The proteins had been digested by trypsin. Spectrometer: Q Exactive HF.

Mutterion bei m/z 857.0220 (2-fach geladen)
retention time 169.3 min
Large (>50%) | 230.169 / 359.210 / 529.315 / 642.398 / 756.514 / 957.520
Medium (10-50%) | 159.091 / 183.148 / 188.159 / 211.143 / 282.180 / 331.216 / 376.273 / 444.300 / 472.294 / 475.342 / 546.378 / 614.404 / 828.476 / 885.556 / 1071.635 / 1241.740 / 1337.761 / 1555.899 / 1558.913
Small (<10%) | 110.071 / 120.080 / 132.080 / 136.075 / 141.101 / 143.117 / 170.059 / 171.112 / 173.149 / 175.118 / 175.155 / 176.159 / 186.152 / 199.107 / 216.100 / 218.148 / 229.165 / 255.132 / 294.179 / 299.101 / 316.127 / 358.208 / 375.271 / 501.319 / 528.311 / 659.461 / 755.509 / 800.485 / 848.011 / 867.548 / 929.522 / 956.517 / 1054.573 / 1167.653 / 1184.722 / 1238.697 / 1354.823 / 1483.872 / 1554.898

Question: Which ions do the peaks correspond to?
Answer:
* 143.117 = int. LG-CO
* 159.091 = W immonium
* 171.112 = int. LG
* 183.148 = int. PL-CO
* 211.143 = int. PL
* 230.169 = whole tag
* 282.180 = int. PLA
* 316.127 = int. WE
* 331.216 = a1
* 359.210 = b1
* 376.273 = y1
* 444.300 = a2
* 472.294 = b2
* 475.342 = y2
* 501.319 = a3
* 529.315 = b3
* 546.378 = y3
* 614.404 = a4
* 642.398 = b4
* 659.461 = y4
* 756.514 = y5
* 800.485 = a5
* 828.476 = b5
* 848.011 = p-H2O(2+)
* 867.548 = y6-H2O
* 885.556 = y6
* 929.522 = a6
* 957.520 = b6
* 1054.573 = b7
* 1071.635 = y7
* 1167.653 = b8
* 1184.722 = y8
* 1238.697 = b9
* 1241.740 = y9
* 1337.761 = b10
* 1354.823 = y10

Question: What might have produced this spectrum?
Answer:
1) [+229.1629]-ELGIWEPLAVK[+229.1629] (highly likely)

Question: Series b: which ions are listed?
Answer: b1, b2, b3, b4, b5, b6, b7, b8, b9 and b10.

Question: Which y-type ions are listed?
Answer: y1, y2, y3, y4, y5, y6, y7, y8, y9 and y10.

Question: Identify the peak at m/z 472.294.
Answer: mz=472.294; ion=b2; description=the first 2 residues (EL), charge 1+